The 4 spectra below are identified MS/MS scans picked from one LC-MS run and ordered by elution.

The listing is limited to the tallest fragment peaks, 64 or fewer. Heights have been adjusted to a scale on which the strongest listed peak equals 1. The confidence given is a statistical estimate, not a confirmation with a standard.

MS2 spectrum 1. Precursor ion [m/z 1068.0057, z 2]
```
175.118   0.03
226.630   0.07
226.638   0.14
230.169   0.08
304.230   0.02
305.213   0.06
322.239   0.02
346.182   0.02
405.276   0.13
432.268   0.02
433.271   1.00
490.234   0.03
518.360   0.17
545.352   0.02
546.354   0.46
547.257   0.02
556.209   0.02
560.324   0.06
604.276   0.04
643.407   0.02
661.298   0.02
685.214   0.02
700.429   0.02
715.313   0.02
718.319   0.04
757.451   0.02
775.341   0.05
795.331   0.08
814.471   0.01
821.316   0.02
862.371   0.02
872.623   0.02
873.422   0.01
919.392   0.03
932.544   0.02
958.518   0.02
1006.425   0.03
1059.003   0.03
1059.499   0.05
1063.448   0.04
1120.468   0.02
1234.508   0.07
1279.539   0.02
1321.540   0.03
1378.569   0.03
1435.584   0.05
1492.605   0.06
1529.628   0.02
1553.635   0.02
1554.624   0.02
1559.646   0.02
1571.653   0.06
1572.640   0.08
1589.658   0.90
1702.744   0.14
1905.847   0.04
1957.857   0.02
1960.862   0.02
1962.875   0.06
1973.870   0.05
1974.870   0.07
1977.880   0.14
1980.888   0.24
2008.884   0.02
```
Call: (+304.21)-QIPGGGSGGGGSGSGGGGGGSGGGR
ID confidence: 99%
Calculated monoisotopic mass: 2134.0072 Da; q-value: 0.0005; From protein: Signal recognition particle subunit SRP68 (Srp68, Q8BMA6); Species: Mus musculus; Observed mass: 2133.997 Da
Annotated peaks: 175.118 y1, 305.213 whole tag, 346.182 y4, 405.276 a1, 433.271 b1, 490.234 y6, 518.360 a2, 546.354 b2, 547.257 y7, 604.276 y8, 643.407 b3, 661.298 y9, 700.429 b4, 718.319 y10, 757.451 b5, 775.341 y11, 795.331 y23++, 814.471 b6, 862.371 y12, 919.392 y13, 958.518 b8, 1006.425 y14, 1059.003 parent-H2O++, 1059.499 parent-NH3++, 1063.448 y15, 1120.468 y16, 1234.508 y18, 1321.540 y19, 1378.569 y20, 1435.584 y21, 1492.605 y22, 1571.653 y23-H2O, 1572.640 y23-NH3, 1589.658 y23

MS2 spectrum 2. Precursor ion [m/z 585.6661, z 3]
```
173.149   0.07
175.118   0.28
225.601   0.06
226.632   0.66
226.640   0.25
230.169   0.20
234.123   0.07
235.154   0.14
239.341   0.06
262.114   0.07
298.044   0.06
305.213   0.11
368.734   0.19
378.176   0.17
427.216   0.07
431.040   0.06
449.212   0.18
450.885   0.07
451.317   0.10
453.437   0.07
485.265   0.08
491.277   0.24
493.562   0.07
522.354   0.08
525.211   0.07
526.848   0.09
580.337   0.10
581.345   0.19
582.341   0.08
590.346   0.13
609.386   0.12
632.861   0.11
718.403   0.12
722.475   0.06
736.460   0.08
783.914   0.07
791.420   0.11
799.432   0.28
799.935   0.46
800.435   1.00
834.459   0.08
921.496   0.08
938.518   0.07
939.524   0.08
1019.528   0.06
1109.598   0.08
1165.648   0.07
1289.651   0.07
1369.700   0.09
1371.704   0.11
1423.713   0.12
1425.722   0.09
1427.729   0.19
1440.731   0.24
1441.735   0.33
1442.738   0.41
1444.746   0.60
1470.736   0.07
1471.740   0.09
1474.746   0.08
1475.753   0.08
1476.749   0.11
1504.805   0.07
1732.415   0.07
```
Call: (+304.21)-GEVQVSDK(+304.21)ER
ID confidence: 85%
Runners-up: other (prob. 15%)
Calculated monoisotopic mass: 1753.9820 Da; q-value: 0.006; From protein: Ribosome maturation protein SBDS (Sbds, P70122); Species: Mus musculus; Observed mass: 1753.976 Da
Annotated peaks: 175.118 y1, 305.213 whole tag, 368.734 y3++, 491.277 b2, 590.346 b3, 632.861 y8++, 718.403 b4, 736.460 y3, 834.459 y4-NH3, 921.496 y5-NH3, 938.518 y5, 939.524 y5 iso1, 1019.528 b7, 1165.648 y7

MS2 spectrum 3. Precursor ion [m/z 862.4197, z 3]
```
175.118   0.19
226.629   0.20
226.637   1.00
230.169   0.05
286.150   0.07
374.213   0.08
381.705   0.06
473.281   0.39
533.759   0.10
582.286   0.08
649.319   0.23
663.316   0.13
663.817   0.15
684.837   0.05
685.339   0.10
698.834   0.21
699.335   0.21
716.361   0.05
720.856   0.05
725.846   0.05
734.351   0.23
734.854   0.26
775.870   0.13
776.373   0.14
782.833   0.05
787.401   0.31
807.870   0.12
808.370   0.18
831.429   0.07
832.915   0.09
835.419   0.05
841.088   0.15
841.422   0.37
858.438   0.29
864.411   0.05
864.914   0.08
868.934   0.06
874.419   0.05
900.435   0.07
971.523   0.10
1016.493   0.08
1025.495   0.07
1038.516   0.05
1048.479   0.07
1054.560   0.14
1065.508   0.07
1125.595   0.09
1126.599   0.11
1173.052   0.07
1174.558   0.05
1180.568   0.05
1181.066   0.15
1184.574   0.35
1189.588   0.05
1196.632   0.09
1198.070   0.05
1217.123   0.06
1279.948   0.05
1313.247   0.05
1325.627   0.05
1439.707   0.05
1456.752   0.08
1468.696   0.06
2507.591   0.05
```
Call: (+304.21)-ADRDESSPYAAM(+15.99)LAAQDVAQR
ID confidence: 99%
Calculated monoisotopic mass: 2584.2512 Da; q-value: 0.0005; From protein: Small ribosomal subunit protein uS11 (Rps14, P62264); Species: Mus musculus; Observed mass: 2584.237 Da
Annotated peaks: 175.118 y1, 286.150 y2-NH3, 374.213 y3, 381.705 b4++, 473.281 y4, 663.316 b9++, 663.817 b9++ iso1, 698.834 b10++, 699.335 y6-NH3, 716.361 y6, 725.846 b11-NH3++, 734.351 b11++, 734.854 b11++ iso1, 787.401 y7, 807.870 b12++, 808.370 b12++ iso1, 841.088 parent-CH4SO+++, 841.422 parent-CH4SO+++ iso1, 858.438 y8, 864.411 b13++, 864.914 b13++ iso1, 874.419 b5-NH3, 971.523 y9, 1048.479 b7-NH3, 1054.560 y10-CH4SO, 1065.508 b7, 1125.595 y11-CH4SO, 1126.599 y11-CH4SO iso1, 1189.588 y11, 1196.632 y12-CH4SO, 1325.627 b9, 1456.752 y14-CH4SO

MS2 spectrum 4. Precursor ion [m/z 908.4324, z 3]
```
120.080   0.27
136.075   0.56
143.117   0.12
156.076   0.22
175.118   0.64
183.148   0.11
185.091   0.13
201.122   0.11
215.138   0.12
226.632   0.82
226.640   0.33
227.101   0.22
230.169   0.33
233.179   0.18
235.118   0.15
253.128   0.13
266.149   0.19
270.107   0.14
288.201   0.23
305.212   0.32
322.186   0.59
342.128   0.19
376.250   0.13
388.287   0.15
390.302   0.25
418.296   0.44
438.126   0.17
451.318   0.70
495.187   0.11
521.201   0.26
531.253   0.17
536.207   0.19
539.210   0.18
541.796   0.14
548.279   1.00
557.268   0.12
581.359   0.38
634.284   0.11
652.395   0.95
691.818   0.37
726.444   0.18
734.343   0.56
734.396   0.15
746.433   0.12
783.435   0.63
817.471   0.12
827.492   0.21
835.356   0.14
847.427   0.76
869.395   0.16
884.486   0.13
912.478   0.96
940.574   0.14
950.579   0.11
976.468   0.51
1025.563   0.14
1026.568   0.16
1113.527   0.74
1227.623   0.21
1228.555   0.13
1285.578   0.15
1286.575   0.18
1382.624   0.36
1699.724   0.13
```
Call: (+304.21)-IYAMEISDNPGDHELGEPEFR
ID confidence: 99%
Calculated monoisotopic mass: 2722.2869 Da; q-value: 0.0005; From protein: Adipocyte enhancer-binding protein 1 (Aebp1, Q640N1); Species: Mus musculus; Observed mass: 2722.275 Da
Annotated peaks: 120.080 imm(F), 136.075 imm(Y), 175.118 y1, 201.122 int IS, 227.101 int EP, 270.107 int PGD, 305.212 whole tag, 322.186 y2, 390.302 a1, 418.296 b1, 495.187 int YAME, 531.253 y4-NH3, 536.207 int PGDHE, 548.279 y4, 557.268 y9++, 581.359 b2, 634.284 y11-H2O++, 652.395 b3, 691.818 y12++, 734.343 y6, 783.435 b4, 847.427 y7, 884.486 a5, 912.478 b5, 976.468 y8, 1025.563 b6, 1026.568 b6 iso1, 1113.527 y9, 1227.623 b8, 1228.555 y10, 1285.578 y11, 1286.575 y11 iso1, 1382.624 y12

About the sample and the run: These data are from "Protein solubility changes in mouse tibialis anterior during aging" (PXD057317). The specimen is from Mus musculus. Conditions of this sample: material: tibialis anterior muscle; fraction: 54. Peptides were produced with trypsin as the protease. Run on Orbitrap Exploris 480, fragmented with HCD.